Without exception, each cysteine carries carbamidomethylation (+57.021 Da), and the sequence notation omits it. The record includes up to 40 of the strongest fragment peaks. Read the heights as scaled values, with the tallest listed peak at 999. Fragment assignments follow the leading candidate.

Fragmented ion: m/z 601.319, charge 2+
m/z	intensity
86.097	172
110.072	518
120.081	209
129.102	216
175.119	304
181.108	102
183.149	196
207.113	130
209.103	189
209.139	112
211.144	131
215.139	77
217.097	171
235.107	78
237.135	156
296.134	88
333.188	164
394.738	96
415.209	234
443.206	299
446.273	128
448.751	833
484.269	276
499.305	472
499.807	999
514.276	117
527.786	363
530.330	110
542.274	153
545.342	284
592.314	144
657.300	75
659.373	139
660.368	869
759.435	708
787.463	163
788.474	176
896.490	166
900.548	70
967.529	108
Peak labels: 175.119 is y1 +R, 333.188 is y3 +GT, 446.273 is y4 +I, 545.342 is y5 +V, 660.368 is y6 +D, 759.435 is y7 +V, 896.490 is y8 +H, 448.751 is y8++, 967.529 is y9 +A, 484.269 is y9++, 527.786 is y10++ +S, 235.107 is b2 +FS, 443.206 is b4 +AH, 542.274 is b5 +V, 657.300 is b6 +D, 217.097 is b2-H2O, 207.113 is a2, 415.209 is a4, 514.276 is a5, 592.314 is precursor-H2O++, 181.108 is int AH-CO, 209.103 is int AH, 209.139 is int HV-CO, 237.135 is int HV, 296.134 is int SAH, 86.097 is L/I immonium, 110.072 is H immonium, 120.081 is F immonium
Likeliest peptide: FSAHVDVIGTR, firm, 99%
Molecular formula: C53H84N16O16
Calculated monoisotopic mass: 1200.6251 Da
Intensity explained: 72%
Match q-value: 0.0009
Peptide ends: one end was not made by the enzyme

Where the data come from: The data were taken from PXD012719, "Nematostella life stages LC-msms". Sampled organism(s): Nematostella vectensis. Digested with trypsin. MS2 spectra: HCD, acquired on Q Exactive.